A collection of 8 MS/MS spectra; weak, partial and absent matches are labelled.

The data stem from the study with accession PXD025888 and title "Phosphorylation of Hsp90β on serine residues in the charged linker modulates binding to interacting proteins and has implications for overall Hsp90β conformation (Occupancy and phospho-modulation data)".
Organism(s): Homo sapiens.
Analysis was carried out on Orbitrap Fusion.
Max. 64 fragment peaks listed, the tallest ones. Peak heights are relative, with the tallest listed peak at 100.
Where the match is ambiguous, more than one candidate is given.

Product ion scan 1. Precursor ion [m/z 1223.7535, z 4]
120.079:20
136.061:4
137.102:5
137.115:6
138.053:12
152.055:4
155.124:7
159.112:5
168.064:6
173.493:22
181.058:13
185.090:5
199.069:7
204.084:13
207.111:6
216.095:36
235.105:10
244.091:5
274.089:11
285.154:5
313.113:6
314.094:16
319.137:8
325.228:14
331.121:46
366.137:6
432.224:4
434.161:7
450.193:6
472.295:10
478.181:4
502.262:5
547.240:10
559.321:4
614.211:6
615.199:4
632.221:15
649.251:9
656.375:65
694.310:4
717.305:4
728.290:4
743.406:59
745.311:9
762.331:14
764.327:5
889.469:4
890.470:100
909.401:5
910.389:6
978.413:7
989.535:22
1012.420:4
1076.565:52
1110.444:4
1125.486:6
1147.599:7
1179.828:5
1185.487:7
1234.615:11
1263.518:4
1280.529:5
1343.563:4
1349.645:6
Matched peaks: no ion series assigned
Candidates, best first: no peptide assigned
Precursor neutral mass: 4890.985 Da

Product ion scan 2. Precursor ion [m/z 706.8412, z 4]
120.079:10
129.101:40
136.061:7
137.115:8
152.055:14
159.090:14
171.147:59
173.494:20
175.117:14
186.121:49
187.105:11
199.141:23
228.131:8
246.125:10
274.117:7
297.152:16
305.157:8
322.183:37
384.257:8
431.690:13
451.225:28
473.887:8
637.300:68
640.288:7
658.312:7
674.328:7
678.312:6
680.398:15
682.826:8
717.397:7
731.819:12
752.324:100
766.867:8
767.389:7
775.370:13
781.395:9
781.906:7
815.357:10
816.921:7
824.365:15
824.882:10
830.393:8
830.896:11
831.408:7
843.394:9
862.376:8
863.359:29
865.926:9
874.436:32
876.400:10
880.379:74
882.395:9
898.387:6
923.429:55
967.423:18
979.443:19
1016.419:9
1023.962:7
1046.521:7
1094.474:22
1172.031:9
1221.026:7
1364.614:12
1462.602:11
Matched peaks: 175.12 is y1 +R; 322.18 is y2 +F; 451.23 is y3 +E; 637.30 is y4 +W; 752.32 is y5 +D; 880.38 is y6 +Q; 979.44 is y7 +V; 1094.47 is y8 +D; 1016.42 is y16²⁺; 1221.03 is y20²⁺; 199.14 is b2 +VV; 384.26 is b4 +GK; 680.40 is b7 +PAQ; 830.39 is b15²⁺; 865.93 is b16²⁺ +A; 923.43 is b17²⁺ +D; 305.16 is y2-NH3; 862.38 is y6-H2O; 863.36 is y6-NH3; 431.69 is y6-H2O²⁺; 824.37 is y13-H3PO4²⁺; 967.42 is y16-H3PO4²⁺; 1023.96 is y17-H3PO4²⁺; 1172.03 is y20-H3PO4²⁺; 816.92 is b16-H3PO4²⁺; 874.44 is b17-H3PO4²⁺; 171.15 is a2; 186.12 is GK internal; 228.13 is VQ internal; 297.15 is PAQ internal; 120.08 is imm. F; 159.09 is imm. W; 830.90 is b15²⁺+i; 831.41 is b15²⁺+2i
Candidates, best first:
- VVGKPAQLGTQRS[Phospho]QEADVQDWEFR [95%]
- VVGKPAQLGT[Phospho]QRSQEADVQDWEFR [5%]
The doubt is over which residue is modified.
Precursor neutral mass: 2823.336 Da

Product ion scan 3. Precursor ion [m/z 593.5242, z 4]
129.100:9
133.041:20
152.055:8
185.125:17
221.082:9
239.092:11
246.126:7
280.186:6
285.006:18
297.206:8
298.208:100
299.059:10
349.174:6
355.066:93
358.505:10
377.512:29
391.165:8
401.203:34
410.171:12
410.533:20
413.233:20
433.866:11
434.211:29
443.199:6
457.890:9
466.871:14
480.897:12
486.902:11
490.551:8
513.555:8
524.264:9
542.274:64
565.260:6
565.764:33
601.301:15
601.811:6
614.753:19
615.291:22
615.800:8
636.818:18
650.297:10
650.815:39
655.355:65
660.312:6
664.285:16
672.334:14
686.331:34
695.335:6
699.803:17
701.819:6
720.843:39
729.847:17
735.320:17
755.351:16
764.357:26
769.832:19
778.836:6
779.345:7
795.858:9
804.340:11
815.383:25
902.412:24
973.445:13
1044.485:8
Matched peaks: 185.13 is y1 +R[Label:13C(6)15N(4)]; 298.21 is y2 +L; 413.23 is y3 +D; 542.27 is y4 +E; 655.36 is y5 +L; 815.38 is y6 +C[Carbamidomethyl]; 902.41 is y7 +S; 973.45 is y8 +A; 1044.49 is y9 +A; 391.17 is b8³⁺; 614.75 is b9²⁺ +G; 410.17 is b9³⁺; 664.29 is b10²⁺ +V; 699.80 is b11²⁺ +A; 466.87 is b11³⁺; 735.32 is b12²⁺ +A; 490.55 is b12³⁺; 778.84 is b13²⁺ +S; 524.26 is y4-H2O; 660.31 is y12-H2O²⁺; 565.76 is b9-H3PO4²⁺; 615.29 is b10-H3PO4²⁺; 650.82 is b11-H3PO4²⁺; 686.33 is b12-H3PO4²⁺; 729.85 is b13-H3PO4²⁺; 769.83 is b13-H2O²⁺; 133.04 is imm. C(cam); 615.80 is b10-H3PO4²⁺+i; 779.35 is b13²⁺+i
Candidates, best first:
- R[Label:13C(6)15N(4)]NYS[Phospho]R[Label:13C(6)15N(4)]EQHGVAASC[Carbamidomethyl]LEDLR[Label:13C(6)15N(4)] [99%]
Precursor neutral mass: 2370.068 Da

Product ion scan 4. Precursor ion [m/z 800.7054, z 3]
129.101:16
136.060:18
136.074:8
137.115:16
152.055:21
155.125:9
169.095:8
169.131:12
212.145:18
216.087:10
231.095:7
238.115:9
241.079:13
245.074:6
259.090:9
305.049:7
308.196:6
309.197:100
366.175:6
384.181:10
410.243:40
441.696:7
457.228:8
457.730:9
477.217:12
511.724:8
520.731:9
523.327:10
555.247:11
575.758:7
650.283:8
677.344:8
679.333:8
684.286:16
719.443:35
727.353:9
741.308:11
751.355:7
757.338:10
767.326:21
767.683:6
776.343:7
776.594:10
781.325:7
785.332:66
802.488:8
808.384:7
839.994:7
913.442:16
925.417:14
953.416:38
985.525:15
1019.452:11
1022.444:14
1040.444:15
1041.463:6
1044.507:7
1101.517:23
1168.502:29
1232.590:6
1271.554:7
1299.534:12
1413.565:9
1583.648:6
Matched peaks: 155.13 is y1 +K[Label:13C(6)15N(2)]; 212.15 is y2 +G; 309.20 is y3 +P; 410.24 is y4 +T; 523.33 is y5 +L; 719.44 is y7 +PV; 1044.51 is y10 +GST[Phospho]; 1101.52 is y11 +G; 808.38 is y16²⁺; 555.25 is b4; 684.29 is b5 +E; 785.33 is b6 +T; 441.70 is b7²⁺ +P; 953.42 is b8 +A; 477.22 is b8²⁺; 1040.44 is b9 +S; 520.73 is b9²⁺; 1168.50 is b10 +Q; 1299.53 is b11 +M; 650.28 is b11²⁺; 1413.57 is b13 +GG; 137.12 is y1-H2O; 802.49 is y8-H3PO4; 767.33 is b6-H2O; 1022.44 is b9-H2O; 511.72 is b9-H2O²⁺; 575.76 is b10-H2O²⁺; 1583.65 is b15-H3PO4; 757.34 is a6; 925.42 is a8; 1271.55 is a11; 169.10 is PA internal; 231.10 is ET internal; 245.07 is DE internal; 384.18 is PASQ internal; 1041.46 is b9+i
Candidates, best first:
- SR[Label:13C(6)15N(4)]WDETPASQMGGST[Phospho]PVLTPGK[Label:13C(6)15N(2)] [80%]
- SR[Label:13C(6)15N(4)]WDETPASQMGGS[Phospho]TPVLTPGK[Label:13C(6)15N(2)] [20%]
The doubt is over which residue is modified.
Precursor neutral mass: 2399.094 Da

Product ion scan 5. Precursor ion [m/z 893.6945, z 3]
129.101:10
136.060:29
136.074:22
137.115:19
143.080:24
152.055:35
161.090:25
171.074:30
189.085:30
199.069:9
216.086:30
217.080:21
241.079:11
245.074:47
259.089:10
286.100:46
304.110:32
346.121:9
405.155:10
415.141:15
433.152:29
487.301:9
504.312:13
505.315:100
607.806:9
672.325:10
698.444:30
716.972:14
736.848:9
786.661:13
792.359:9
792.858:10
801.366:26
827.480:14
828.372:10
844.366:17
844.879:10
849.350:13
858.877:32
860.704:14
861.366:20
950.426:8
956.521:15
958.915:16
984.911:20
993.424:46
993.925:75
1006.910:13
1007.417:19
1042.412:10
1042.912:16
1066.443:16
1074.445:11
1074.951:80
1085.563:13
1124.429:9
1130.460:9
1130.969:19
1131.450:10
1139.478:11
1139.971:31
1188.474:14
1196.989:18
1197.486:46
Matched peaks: 505.32 is y4; 698.44 is y6 +GK[Label:13C(6)15N(2)]; 827.48 is y7 +E; 956.52 is y8 +E; 1085.56 is y9 +E; 607.81 is y10²⁺ +E; 672.33 is y11²⁺ +E; 736.85 is y12²⁺ +E; 801.37 is y13²⁺ +E; 858.88 is y14²⁺ +D; 958.92 is y16²⁺ +EA; 1042.41 is y17²⁺ +S[Phospho]; 1188.47 is y19²⁺ +EY; 189.09 is b2 +ST; 304.11 is b3 +D; 433.15 is b4 +E; 137.12 is y1-H2O; 487.30 is y4-H2O; 792.36 is y13-H2O²⁺; 792.86 is y13-NH3²⁺; 993.42 is y17-H3PO4²⁺; 1074.95 is y18-H3PO4²⁺; 1139.48 is y19-H3PO4²⁺; 1196.99 is y20-H3PO4²⁺; 171.07 is b2-H2O; 286.10 is b3-H2O; 415.14 is b4-H2O; 161.09 is a2; 405.16 is a4; 199.07 is TD-H2O internal; 217.08 is TD internal; 241.08 is EE-H2O internal; 245.07 is DE internal; 259.09 is EE internal; 346.12 is TDE internal; 136.07 is imm. Y; 993.93 is y17-H3PO4²⁺+i; 1042.91 is y17²⁺+i; 1197.49 is y20-H3PO4²⁺+i
Candidates, best first:
- STDEYS[Phospho]EADEEEEEEEGK[Label:13C(6)15N(2)]PSR[Label:13C(6)15N(4)]K[Label:13C(6)15N(2)] [99%]
Precursor neutral mass: 2678.062 Da

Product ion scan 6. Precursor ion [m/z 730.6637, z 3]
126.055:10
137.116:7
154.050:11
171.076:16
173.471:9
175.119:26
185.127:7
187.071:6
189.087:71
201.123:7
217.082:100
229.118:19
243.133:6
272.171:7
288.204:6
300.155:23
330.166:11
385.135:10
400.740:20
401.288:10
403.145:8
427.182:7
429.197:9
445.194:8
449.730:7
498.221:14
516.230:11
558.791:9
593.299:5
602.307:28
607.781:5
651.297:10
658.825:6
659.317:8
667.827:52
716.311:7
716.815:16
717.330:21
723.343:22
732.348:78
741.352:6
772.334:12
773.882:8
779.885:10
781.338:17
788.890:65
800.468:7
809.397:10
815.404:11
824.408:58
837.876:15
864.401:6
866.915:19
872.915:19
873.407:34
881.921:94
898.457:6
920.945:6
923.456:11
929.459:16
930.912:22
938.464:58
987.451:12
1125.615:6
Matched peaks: 175.12 is y1 +R; 288.20 is y2 +I; 401.29 is y3 +L; 898.46 is y7; 449.73 is y7²⁺; 607.78 is y10²⁺ +SND; 651.30 is y11²⁺ +S; 716.82 is y12²⁺ +M; 781.34 is y13²⁺ +E; 837.88 is y14²⁺ +L; 873.41 is y15²⁺ +A; 930.91 is y16²⁺ +D; 987.45 is y17²⁺ +I; 217.08 is b2 +SE; 330.17 is b3 +I; 445.19 is b4 +D; 516.23 is b5 +A; 800.47 is y7-H3PO4; 400.74 is y7-H3PO4²⁺; 558.79 is y10-H3PO4²⁺; 602.31 is y11-H3PO4²⁺; 667.83 is y12-H3PO4²⁺; 732.35 is y13-H3PO4²⁺; 772.33 is y13-H2O²⁺; 788.89 is y14-H3PO4²⁺; 824.41 is y15-H3PO4²⁺; 864.40 is y15-H2O²⁺; 881.92 is y16-H3PO4²⁺; 938.46 is y17-H3PO4²⁺; 427.18 is b4-H2O; 498.22 is b5-H2O; 189.09 is a2; 185.13 is AL internal; 187.07 is DA internal; 201.12 is SL internal; 229.12 is ID internal; 243.13 is EI internal; 300.16 is IDA internal; 429.20 is EIDA internal
Candidates, best first:
- SEIDALEMSSNDS[Phospho]RSSLIR [35%]
- SEIDALEMSSNDSRSS[Phospho]LIR [30%]
- SEIDALEMSSNDSRS[Phospho]SLIR [30%]
The doubt is over which residue is modified.
Precursor neutral mass: 2188.969 Da

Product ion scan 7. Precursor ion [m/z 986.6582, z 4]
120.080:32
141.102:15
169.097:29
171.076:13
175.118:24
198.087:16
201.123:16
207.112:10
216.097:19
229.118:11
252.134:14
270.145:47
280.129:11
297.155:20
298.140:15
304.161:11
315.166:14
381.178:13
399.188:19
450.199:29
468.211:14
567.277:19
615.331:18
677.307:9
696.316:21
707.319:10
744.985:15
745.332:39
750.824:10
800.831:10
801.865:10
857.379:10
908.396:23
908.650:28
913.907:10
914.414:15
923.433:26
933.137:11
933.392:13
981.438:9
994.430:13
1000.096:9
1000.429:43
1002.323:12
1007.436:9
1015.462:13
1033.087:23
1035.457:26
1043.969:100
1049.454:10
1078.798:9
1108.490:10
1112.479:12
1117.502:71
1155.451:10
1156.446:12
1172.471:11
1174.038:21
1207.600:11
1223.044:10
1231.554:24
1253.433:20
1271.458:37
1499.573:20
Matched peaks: no ion series assigned
Candidates, best first: no confident match
Precursor neutral mass: 3942.604 Da

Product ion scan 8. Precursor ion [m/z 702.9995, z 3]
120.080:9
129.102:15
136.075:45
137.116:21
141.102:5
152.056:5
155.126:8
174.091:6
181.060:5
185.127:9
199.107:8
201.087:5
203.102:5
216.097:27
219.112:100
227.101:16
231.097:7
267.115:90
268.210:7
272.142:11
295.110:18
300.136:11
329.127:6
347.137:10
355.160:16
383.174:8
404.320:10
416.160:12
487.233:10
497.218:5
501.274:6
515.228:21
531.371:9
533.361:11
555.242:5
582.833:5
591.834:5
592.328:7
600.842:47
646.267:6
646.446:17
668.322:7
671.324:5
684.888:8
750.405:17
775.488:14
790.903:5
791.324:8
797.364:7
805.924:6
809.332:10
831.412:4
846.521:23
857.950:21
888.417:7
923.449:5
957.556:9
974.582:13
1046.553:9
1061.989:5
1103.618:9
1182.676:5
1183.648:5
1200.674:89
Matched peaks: 155.13 is y1 +K[Label:13C(6)15N(2)]; 268.21 is y2 +L; 404.32 is y3 +K[Label:13C(6)15N(2)]; 533.36 is y4 +E; 646.45 is y5 +L; 775.49 is y6 +E; 846.52 is y7 +A; 974.58 is y8 +Q; 1103.62 is y9 +E; 1200.67 is y10 +P; 600.84 is y10²⁺; 295.11 is b2 +YM; 137.12 is y1-H2O; 957.56 is y8-NH3; 1182.68 is y10-H2O; 1183.65 is y10-NH3; 591.83 is y10-H2O²⁺; 592.33 is y10-NH3²⁺; 684.89 is y12-H3PO4²⁺; 750.41 is y13-H3PO4²⁺; 857.95 is y15-H3PO4²⁺; 809.33 is b7-H3PO4; 267.12 is a2; 199.11 is PE-CO internal; 201.09 is AE internal; 216.10 is SQ internal; 227.10 is PE internal; 329.13 is MSQ-H2O internal; 347.14 is MSQ internal; 355.16 is PEQ internal; 555.24 is PEQAE internal; 668.32 is PEQAEL internal; 136.08 is imm. Y
Candidates, best first:
- YMSQMS[Phospho]VPEQAELEK[Label:13C(6)15N(2)]LK[Label:13C(6)15N(2)] [98%]
Precursor neutral mass: 2105.977 Da